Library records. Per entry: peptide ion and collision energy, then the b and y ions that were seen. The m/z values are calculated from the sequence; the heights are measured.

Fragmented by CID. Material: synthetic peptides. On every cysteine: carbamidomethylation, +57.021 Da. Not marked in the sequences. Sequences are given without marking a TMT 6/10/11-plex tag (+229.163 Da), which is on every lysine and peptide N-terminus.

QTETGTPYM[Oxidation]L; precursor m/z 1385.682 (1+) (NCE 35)
459.276: 3 (b_2)
539.253: 4 (y_4)
588.319: 16 (b_3)
689.367: 17 (b_4)
746.388: 16 (b_5)
798.370: 1 (y_7)
847.436: 100 (b_6)
944.489: 1 (b_7)
1028.460: 2 (y_9)
1107.552: 32 (b_8)
1254.587: 24 (b_9)

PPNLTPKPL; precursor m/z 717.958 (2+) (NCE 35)
229.155: 2 (y_2)
327.223: 1 (b_1)
392.760: 2 (y_5++)
538.319: 7 (b_3)
586.413: 28 (y_3)
603.884: 100 (b_7++)
651.403: 41 (b_4)
652.411: 33 (b_8++)
683.465: 42 (y_4)
752.450: 28 (b_5)
784.513: 14 (y_5)
897.597: 6 (y_6)
1011.640: 2 (y_7)
1108.693: 19 (y_8)
1206.761: 11 (b_7)

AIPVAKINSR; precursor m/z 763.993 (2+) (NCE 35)
301.207: 31 (b_1)
376.194: 9 (y_3)
414.291: 36 (b_2)
459.290: 2 (y_6++)
489.278: 2 (y_4)
511.344: 2 (b_3)
519.857: 4 (b_6++)
557.351: 15 (y_8++)
576.399: 2 (b_7++)
610.413: 3 (b_4)
613.893: 9 (y_9++)
633.421: 7 (b_8++)
676.937: 4 (b_9++)
681.450: 3 (b_5)
846.536: 3 (y_5)
917.573: 7 (y_6)
1016.641: 2 (y_7)
1038.708: 2 (b_6)
1113.694: 100 (y_8)
1151.792: 3 (b_7)
1226.778: 11 (y_9)
1352.867: 5 (b_9)

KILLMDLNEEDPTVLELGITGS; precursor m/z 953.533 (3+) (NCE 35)
434.225: 2 (y_5)
463.844: 3 (b_4++)
529.364: 3 (b_5++)
547.309: 5 (y_6)
586.878: 3 (b_6++)
587.428: 3 (b_1)
643.420: 5 (b_7++)
676.351: 6 (y_7)
700.512: 6 (b_2)
764.962: 5 (b_9++)
789.435: 18 (y_8)
813.596: 2 (b_3)
829.484: 39 (b_10++)
886.997: 64 (b_11++)
888.504: 27 (y_9)
926.680: 18 (b_4)
935.523: 12 (b_12++)
986.047: 8 (b_13++)
1035.582: 100 (b_14++)
1086.604: 8 (y_11)
1092.124: 42 (b_15++)
1156.645: 47 (b_16++)
1201.631: 5 (y_12)
1213.187: 44 (b_17++)
1241.698: 32 (b_18++)
1285.832: 2 (b_7)
1298.240: 32 (b_19++)
1348.763: 2 (b_20++)

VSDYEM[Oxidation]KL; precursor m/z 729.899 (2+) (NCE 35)
329.239: 13 (b_1)
416.271: 5 (b_2)
489.360: 5 (y_2)
531.298: 100 (b_3)
636.395: 10 (y_3)
664.352: 25 (b_7++)
694.361: 8 (b_4)
765.438: 4 (y_4)
823.404: 23 (b_5)
928.501: 56 (y_5)
970.439: 4 (b_6)
1043.528: 6 (y_6)
1130.560: 22 (y_7)

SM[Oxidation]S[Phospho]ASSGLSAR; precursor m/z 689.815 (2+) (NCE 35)
246.156: 3 (y_2)
317.202: 6 (b_1)
333.188: 8 (y_3)
446.272: 6 (y_4)
458.200: 4 (y_9++)
464.238: 7 (b_2)
503.294: 15 (y_5)
531.718: 3 (y_10++)
590.326: 20 (y_6)
631.236: 100 (b_3)
677.358: 16 (y_7)
702.273: 2 (b_4)
748.395: 51 (y_8)
789.305: 5 (b_5)
876.337: 4 (b_6)
915.393: 6 (y_9)
1046.443: 9 (b_8)
1062.429: 2 (y_10)
1133.475: 1 (b_9)
1204.512: 6 (b_10)